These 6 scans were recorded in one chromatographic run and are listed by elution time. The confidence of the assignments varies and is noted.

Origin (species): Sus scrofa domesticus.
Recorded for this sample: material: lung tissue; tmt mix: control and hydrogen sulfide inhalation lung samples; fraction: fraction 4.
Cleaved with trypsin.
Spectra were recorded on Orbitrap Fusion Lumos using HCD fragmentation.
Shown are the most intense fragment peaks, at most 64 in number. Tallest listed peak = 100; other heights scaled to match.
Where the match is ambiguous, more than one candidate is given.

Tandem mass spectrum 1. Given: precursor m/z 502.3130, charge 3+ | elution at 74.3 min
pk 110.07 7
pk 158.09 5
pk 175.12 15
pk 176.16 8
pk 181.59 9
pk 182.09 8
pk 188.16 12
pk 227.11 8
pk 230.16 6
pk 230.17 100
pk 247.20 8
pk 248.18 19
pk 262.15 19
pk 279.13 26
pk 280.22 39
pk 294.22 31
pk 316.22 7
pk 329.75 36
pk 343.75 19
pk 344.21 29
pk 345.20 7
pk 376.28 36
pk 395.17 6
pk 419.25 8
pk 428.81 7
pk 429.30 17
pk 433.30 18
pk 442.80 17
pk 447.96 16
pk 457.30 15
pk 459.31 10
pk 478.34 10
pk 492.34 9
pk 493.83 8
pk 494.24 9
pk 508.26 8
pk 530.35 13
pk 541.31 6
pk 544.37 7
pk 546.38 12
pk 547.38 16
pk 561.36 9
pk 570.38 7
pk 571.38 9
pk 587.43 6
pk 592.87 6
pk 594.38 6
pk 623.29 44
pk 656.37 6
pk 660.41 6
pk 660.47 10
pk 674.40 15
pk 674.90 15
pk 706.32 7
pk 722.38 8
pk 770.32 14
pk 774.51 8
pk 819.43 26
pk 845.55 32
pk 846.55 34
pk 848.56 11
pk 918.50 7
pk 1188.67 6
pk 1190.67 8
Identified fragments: whole tag (230.17); y2+ (279.13); b1++ (294.22); b2++ (343.75); b4++ (442.80); b5++ (492.34); b1+ (587.43); y6+ (722.38); y7+ (819.43); y8+ (918.50)
Plausible peptides:
- [+229.1629]-K[+229.1629]VPTVSRPY | 99%
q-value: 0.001
Peptide ends: one end was not made by the enzyme

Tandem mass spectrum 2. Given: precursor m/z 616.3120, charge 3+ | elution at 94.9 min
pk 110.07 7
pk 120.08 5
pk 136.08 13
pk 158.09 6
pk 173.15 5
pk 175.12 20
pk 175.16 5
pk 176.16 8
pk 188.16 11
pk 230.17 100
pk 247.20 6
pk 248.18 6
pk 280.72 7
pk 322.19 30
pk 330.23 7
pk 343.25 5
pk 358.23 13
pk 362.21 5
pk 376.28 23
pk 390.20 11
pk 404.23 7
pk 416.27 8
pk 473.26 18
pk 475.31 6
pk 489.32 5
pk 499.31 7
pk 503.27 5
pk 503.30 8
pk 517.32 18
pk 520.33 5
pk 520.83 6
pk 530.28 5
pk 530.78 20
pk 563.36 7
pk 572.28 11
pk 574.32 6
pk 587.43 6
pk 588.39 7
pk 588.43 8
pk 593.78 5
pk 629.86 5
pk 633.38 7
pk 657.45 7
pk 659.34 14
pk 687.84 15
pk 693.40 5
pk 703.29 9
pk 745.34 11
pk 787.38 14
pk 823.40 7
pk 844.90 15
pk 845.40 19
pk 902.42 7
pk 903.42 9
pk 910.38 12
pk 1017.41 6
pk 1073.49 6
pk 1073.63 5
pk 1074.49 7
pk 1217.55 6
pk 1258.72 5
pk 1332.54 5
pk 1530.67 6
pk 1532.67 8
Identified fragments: imm. Y (136.08); whole tag (230.17); a1+ (330.23); b1+ (358.23); y1+ (376.28); b2+ (473.26); y7++ (530.78); y4+ (633.38); y10++ (687.84); b5+ (787.38)
Plausible peptides:
- [+229.1629]-QDAQDLYEAGEK[+229.1629] + a sodium ion in place of a proton (+21.982 Da) (site open) | 40%

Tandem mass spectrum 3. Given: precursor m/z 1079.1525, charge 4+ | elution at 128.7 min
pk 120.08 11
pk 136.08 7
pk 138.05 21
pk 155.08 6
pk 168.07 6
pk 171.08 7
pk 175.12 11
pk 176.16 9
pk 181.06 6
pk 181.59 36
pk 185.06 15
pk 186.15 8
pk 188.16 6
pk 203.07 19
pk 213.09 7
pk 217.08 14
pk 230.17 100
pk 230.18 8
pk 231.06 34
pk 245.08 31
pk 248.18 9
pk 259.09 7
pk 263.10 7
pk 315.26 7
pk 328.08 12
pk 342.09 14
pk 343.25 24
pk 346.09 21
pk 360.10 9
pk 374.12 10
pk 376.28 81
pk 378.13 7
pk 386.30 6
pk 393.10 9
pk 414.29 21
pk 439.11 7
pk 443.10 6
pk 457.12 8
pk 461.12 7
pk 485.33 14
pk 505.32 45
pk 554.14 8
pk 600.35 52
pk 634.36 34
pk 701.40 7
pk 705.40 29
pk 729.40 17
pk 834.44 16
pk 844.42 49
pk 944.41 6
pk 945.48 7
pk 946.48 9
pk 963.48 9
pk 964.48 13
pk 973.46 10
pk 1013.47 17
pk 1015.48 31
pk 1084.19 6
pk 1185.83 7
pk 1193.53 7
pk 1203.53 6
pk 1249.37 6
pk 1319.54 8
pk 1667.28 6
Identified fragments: imm. F (120.08); DD-CO internal (203.07); DE-CO internal (217.08); whole tag (230.17); DD internal (231.06); DE internal (245.08); EE internal (259.09); DF internal (263.10); a1+ (315.26); DED-H2O internal (342.09); b1+ (343.25); DDD internal (346.09); DED internal (360.10); EDE internal (374.12); y1+ (376.28); DDF internal (378.13); a2+ (386.30); b2+ (414.29); DDDD internal (461.12); b3+ (485.33); y2+ (505.32); b4+ (600.35); y3+ (634.36); a5+ (701.40); y4+ (705.40); b5+ (729.40); y5+ (834.44); b6+ (844.42); y6-H2O+ (945.48); y6-H2O+ M+1 (946.48); y6+ (963.48); y6+ M+1 (964.48); b7+ (973.46); y8+ (1193.53); b9+ (1203.53)
Plausible peptides:
- [+229.1629]-LAADEDEDDDEDEDDDDEDDDDDDFDDEEAEEK[+229.1629] at M+3 | 90%

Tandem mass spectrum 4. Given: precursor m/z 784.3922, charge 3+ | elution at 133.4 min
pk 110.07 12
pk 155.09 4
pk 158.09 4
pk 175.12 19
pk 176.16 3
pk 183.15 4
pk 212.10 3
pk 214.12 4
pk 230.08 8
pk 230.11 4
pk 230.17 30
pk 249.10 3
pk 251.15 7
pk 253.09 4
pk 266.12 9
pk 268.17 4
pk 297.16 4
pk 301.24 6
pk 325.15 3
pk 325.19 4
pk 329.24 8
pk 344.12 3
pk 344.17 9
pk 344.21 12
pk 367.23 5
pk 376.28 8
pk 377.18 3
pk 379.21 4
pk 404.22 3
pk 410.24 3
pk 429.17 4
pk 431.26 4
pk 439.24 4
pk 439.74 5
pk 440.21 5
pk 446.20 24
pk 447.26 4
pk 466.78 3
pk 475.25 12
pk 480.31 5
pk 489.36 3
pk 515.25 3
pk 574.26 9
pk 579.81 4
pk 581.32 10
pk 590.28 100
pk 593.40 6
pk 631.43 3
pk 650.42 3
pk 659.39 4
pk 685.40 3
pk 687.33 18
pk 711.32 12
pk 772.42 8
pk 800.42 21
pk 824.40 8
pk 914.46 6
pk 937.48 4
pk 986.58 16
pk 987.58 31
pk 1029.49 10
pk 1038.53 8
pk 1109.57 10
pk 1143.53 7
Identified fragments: imm. H (110.07); y1-NH3+ (158.09); y1+ (175.12); NV internal (214.12); ND internal (230.08); whole tag (230.17); LH internal (251.15); HQ internal (266.12); PLN internal (325.19); NDN internal (344.12); b1+ (344.21); y3+ (377.18); LHQ internal (379.21); y4-NH3+ (429.17); DPLN internal (440.21); y4+ (446.20); a2+ (447.26); b2+ (475.25); y5+ (574.26); b3+ (590.28); b4+ (687.33); y6+ (711.32); a5+ (772.42); b5+ (800.42); y7+ (824.40); b6+ (914.46); y8+ (937.48); b7+ (1029.49); y9+ (1038.53); y10+ (1109.57); b8+ (1143.53)
Plausible peptides:
- [+229.1629]-NMDPLNDNVATLLHQS[-18.0106]SDR | 75%
- [+229.1629]-NMDPLNDNVATLLHQSS[-18.0106]DR | 10%

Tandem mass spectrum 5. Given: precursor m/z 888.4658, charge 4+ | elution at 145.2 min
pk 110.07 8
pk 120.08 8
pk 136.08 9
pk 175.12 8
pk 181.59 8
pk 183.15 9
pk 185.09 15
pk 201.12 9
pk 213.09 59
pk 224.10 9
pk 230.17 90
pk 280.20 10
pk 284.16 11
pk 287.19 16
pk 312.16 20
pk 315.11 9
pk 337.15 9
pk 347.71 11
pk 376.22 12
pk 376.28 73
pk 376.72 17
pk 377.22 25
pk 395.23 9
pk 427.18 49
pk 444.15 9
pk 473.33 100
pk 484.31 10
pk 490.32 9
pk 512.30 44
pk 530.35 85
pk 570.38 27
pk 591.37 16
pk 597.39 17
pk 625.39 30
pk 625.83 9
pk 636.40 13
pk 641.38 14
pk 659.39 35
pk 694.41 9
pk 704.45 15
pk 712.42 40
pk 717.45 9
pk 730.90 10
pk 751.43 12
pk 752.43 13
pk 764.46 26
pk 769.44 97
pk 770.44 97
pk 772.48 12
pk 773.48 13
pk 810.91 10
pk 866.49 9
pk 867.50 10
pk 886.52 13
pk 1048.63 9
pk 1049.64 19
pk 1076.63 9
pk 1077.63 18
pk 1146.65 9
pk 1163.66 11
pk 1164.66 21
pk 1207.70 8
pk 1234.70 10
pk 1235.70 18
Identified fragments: imm. H (110.07); imm. F (120.08); whole tag (230.17); PSV internal (284.16); C[+57.0215]PG internal (315.11); y1+ (376.28); PGC[+57.0215]E internal (444.15); y2+ (473.33); y3+ (570.38); b9++ (625.83); b4+ (636.40); y10++ (659.39); y4+ (717.45); b11++ (730.90); b5+ (764.46); b12++ (810.91)
Plausible peptides:
- [+229.1629]-VGIHQPQTC[+57.0215]PIC[+57.0215]PGC[+57.0215]EVAGPSVFIFPPK[+229.1629] | 90%
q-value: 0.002

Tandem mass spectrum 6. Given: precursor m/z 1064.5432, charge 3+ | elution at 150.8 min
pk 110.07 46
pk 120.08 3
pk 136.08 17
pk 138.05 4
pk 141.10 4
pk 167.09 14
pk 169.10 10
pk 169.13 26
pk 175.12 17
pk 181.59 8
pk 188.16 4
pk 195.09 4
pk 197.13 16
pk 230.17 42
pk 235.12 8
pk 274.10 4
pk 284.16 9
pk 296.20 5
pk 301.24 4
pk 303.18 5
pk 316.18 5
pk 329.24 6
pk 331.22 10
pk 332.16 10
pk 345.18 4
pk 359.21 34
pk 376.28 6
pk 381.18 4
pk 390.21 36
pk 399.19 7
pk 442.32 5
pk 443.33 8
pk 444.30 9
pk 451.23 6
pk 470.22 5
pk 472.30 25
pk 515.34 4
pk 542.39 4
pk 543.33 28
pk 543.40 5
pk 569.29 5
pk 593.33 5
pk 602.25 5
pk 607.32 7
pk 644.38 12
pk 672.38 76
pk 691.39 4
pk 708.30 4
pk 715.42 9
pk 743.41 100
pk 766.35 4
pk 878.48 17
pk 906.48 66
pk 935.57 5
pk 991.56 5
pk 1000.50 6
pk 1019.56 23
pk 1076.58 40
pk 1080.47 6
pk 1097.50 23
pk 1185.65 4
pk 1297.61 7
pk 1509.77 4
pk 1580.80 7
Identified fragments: imm. H (110.07); imm. F (120.08); imm. Y (136.08); PA-CO internal (141.10); GH-CO internal (167.09); PA internal (169.10); PV-CO internal (169.13); y1+ (175.12); GH internal (195.09); PV internal (197.13); whole tag (230.17); HP internal (235.12); SN[+0.9840]A internal (274.10); PVS internal (284.16); y2+ (303.18); a1+ (331.22); PAY internal (332.16); b1+ (359.21); y3+ (390.21); PVSN[+0.9840] internal (399.19); a2+ (444.30); PVSN[+0.9840]A internal (470.22); b2+ (472.30); a3+ (515.34); b3+ (543.33); PVSN[+0.9840]AV internal (569.29); y5-NH3+ (602.25); b9++ (607.32); a4+ (644.38); b4+ (672.38); PAYFND internal (708.30); a5+ (715.42); b5+ (743.41); y6+ (766.35); a6+ (878.48); b6+ (906.48); a7+ (991.56); b7+ (1019.56); b8+ (1076.58); y9-NH3+ (1080.47); y9+ (1097.50); y11+ (1297.61); y13+ (1509.77); y14+ (1580.80)
Plausible peptides:
- [+229.1629]-EIAEAYLGHPVSN[+0.9840]AVITVPAYFNDSQR | 85%